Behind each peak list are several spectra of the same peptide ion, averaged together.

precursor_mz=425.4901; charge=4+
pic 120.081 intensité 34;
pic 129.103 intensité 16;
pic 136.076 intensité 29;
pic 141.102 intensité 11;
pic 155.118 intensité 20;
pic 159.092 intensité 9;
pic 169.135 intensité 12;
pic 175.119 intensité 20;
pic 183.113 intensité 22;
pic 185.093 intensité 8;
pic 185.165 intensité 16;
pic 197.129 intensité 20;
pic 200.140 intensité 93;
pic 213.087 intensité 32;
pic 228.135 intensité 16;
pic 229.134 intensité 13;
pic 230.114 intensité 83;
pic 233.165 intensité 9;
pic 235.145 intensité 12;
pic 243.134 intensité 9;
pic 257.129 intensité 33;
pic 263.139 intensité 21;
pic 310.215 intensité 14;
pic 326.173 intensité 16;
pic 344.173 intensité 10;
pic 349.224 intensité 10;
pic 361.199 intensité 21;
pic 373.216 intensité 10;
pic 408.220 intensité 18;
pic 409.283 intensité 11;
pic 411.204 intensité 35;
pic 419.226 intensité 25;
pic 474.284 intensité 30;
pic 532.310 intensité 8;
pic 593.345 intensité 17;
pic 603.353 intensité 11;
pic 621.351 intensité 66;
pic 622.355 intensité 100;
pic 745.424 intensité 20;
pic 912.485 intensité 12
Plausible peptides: no confident match

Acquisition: The sample was sourced from Escherichia coli. The fragmentation method was HCD.